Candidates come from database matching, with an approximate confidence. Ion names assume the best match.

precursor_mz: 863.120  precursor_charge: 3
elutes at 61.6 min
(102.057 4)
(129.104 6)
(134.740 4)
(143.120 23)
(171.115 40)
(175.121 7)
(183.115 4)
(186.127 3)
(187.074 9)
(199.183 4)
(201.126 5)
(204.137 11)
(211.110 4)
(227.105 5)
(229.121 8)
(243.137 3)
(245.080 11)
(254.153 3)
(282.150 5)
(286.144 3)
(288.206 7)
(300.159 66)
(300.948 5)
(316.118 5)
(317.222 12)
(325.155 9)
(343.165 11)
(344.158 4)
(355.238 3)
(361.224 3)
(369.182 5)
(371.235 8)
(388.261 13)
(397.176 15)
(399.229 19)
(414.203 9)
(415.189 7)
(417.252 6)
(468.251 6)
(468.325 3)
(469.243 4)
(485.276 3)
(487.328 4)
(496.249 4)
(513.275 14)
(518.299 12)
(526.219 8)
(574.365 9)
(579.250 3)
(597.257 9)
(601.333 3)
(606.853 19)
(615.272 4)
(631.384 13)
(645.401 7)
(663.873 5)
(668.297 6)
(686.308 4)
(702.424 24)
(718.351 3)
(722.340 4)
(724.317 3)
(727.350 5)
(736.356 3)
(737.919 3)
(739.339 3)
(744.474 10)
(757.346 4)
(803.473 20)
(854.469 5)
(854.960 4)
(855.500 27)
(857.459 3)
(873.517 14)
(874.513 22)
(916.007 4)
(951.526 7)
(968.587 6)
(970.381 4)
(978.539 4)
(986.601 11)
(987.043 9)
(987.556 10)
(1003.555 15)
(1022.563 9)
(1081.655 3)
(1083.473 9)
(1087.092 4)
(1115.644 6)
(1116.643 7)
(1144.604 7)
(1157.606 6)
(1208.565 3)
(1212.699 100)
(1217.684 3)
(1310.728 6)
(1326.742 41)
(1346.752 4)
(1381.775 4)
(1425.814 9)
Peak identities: no ion series assigned
Potential peptides: no reliable match

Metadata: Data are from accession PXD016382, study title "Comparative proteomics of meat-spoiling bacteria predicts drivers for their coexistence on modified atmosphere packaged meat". Enzymatic digestion was performed using trypsin. Mass spectrometer Q Exactive HF-X, fragmentation HCD.